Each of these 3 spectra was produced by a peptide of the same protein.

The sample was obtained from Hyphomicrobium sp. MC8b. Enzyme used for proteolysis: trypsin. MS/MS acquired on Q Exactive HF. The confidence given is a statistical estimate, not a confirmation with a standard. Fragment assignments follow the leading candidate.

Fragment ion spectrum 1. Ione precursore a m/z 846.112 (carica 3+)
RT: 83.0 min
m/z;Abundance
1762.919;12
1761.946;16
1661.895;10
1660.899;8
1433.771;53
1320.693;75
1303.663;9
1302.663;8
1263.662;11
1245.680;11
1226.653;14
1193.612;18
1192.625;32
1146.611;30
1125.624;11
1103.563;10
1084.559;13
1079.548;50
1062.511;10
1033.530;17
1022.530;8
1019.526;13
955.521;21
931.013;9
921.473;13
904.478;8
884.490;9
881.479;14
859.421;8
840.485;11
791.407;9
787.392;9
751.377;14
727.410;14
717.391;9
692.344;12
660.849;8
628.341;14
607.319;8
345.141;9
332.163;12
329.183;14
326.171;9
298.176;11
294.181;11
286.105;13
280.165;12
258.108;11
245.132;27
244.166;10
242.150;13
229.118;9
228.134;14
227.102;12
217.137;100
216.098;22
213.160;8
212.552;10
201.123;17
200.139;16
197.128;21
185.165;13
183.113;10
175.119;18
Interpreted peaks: y2 +FK at 294.181 | y6 at 751.377 | y8 +GI at 921.473 | y9 +T at 1022.530 | y10 +G at 1079.548 | y11 +L at 1192.625 | y12 +A at 1263.662 | y13 +G at 1320.693 | y13^2 at 660.849 | y14 +I at 1433.771 | y14^2 at 717.391 | y16 +NI at 1660.899 | y17 +T at 1761.946 | y17^2 at 881.479 | y18^2 +V at 931.013 | b2 +ML at 245.132 | b3 +S at 332.163 | y10-NH3 at 1062.511 | y13-NH3 at 1303.663 | a2 at 217.137 | internal LS-H2O at 183.113 | internal QV-CO at 200.139 | internal LS at 201.123 | internal TN at 216.098 | internal QV at 228.134 | internal EQ at 258.108 | internal QVT at 329.183 | internal SEQ at 345.141 | y16 13C at 1661.895
Matches:
1. MLSSEQVTNIIGALGTGIGRDEFK, 90%
Likely also present: LQVEHPVTELVTGIDLVEQM(+15.99)IR (3+), giving y1 at 175.119 | b2 at 242.150 | b5 at 607.319 | y5 at 692.344 | y6 at 791.407 | b9 at 1033.530 | b10 at 1146.611 | b11 at 1245.680

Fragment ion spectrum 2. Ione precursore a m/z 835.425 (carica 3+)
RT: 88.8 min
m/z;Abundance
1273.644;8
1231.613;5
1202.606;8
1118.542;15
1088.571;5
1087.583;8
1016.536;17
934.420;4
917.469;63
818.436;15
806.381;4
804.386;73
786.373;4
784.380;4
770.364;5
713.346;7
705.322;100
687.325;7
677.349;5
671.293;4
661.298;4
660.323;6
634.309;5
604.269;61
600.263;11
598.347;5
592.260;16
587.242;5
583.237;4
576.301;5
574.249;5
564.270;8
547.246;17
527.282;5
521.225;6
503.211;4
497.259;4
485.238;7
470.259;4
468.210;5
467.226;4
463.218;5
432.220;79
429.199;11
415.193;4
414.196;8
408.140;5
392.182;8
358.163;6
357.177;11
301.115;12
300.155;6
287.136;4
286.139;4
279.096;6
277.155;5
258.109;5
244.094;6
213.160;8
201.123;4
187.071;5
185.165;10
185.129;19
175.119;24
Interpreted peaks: y1 +R at 175.119 | y4 +GAE at 432.220 | y5 +D at 547.246 | y6 +G at 604.269 | y7 +T at 705.322 | y8 +V at 804.386 | y9 +L at 917.469 | y10 +V at 1016.536 | y11 +A at 1087.583 | y12 +D at 1202.606 | y13 +A at 1273.644 | b2 +AL at 185.129 | b4 +ED at 429.199 | b5 +Y at 592.260 | b7 +LI at 818.436 | b10 +DQG at 1118.542 | b11 +L at 1231.613 | y2-NH3 at 287.136 | y4-NH3 at 415.193 | y6-NH3 at 587.242 | y8-H2O at 786.373 | b5-H2O at 574.249 | b6-H2O at 687.325 | a5 at 564.270 | internal VL-CO at 185.165 | internal AD at 187.071 | internal VT at 201.123 | internal VL at 213.160 | internal DQ at 244.094 | internal ADA at 258.109 | internal YL at 277.155 | internal DY at 279.096 | internal DAV at 286.139 | internal LAD at 300.155 | internal DQG at 301.115 | internal IDQ at 357.177 | internal LED at 358.163 | internal DYL at 392.182 | internal EDY at 408.140 | internal IDQG at 414.196 | internal LIDQ at 470.259 | internal LEDY at 521.225
Matches:
1. ALEDYLIDQGLADAVLVTGDGAER, 99%

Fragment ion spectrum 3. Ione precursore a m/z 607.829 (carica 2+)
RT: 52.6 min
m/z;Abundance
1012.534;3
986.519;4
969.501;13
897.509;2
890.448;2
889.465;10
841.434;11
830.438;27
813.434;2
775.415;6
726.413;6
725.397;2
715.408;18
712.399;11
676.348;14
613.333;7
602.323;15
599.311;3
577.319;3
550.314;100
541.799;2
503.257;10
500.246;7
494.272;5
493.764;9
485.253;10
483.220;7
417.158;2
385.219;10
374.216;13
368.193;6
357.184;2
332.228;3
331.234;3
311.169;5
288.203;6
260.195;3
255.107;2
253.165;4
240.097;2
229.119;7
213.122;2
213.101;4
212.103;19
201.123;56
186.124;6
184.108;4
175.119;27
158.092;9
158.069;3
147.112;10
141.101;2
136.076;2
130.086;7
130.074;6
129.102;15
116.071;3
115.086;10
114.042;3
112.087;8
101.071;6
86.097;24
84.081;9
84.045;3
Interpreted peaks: y1 +R at 175.119 | y3 +QA at 374.216 | y4 +E at 503.257 | y5 +V at 602.323 | y6 +I at 715.408 | y7 +D at 830.438 | y9^2 +LR at 550.314 | b2 +DL at 229.119 | b3 +R at 385.219 | b4 +D at 500.246 | b5 +I at 613.333 | b6 +V at 712.399 | b7 +E at 841.434 | b8 +Q at 969.501 | b8^2 at 485.253 | y1-NH3 at 158.092 | y3-NH3 at 357.184 | y9-NH3^2 at 541.799 | b3-NH3 at 368.193 | b4-NH3 at 483.220 | a2 at 201.123 | prec-NH3^2 at 599.311 | imm E-H2O at 84.045 | imm L/I at 86.097 | imm Q at 101.071 | imm R-NH3 at 112.087
Matches:
1. DLRDIVEQAR, 99%
Likely also present: DIPNVSEEALK (2+), giving y1 at 147.112 | y2 at 260.195 | y3 at 331.234 | y6 at 676.348 | y7 at 775.415 | y8 at 889.465 | y9 at 986.519

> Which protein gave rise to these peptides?
DNA gyrase subunit B (gyrB, N0AYI5, Hyphomicrobium denitrificans).

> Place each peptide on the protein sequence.
MLSSEQVTNIIGALGTGIGRDEFK (478-501), ALEDYLIDQGLADAVLVTGDGAER (568-591), DLRDIVEQAR (595-604).

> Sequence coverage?
They cover 7% of the protein, 58 of its 815 residues.